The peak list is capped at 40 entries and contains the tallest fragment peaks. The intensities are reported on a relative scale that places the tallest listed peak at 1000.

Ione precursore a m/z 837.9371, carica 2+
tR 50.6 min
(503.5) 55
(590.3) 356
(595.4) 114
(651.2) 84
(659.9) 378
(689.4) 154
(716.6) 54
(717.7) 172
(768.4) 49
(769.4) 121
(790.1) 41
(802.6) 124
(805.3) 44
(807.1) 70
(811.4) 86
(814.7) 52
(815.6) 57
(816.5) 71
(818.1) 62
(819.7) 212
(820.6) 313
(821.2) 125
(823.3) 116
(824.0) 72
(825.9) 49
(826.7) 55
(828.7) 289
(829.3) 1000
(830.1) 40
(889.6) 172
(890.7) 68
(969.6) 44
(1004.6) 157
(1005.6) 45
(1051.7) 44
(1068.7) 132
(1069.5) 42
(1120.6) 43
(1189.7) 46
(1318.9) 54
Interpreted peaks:
503.5  y4
590.3  y5 +S
689.4  y6 +V
802.6  y7 +L
889.6  y8 +S
1004.6  y9 +D
1189.7  y10 +K[+57.0215]
595.4  y10++
659.9  y11++ +E
717.7  y12++ +D
768.4  b6-H2O
769.4  b6-NH3
969.6  b8-NH3
829.3  parent-H2O++
890.7  y8 13C
1005.6  y9 13C
Sequences that fit:
1. QLDEK[+57.0215]DSLVSQLSR: 85%
2. something unlisted: 15%
Elemental formula: C69H119N21O27 | Monoisotopic mass: 1673.8584 Da | Error: +0.7 ppm | Share of listed intensity explained: 58% | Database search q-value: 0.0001 | Organism: Mus musculus | Order taken from the database: Q1-L2, Q11-R14

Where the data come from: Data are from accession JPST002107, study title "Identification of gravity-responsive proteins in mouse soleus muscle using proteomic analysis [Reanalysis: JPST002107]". The sample material stems from Mus musculus. Sample details: strain: C57BL/6J; material: soleus muscle; treatment: hindlimb unloading. Digestion was done with trypsin. The instrument in this experiment was LTQ Orbitrap Elite. MS2 resolution: low (0.5 m/z tolerance).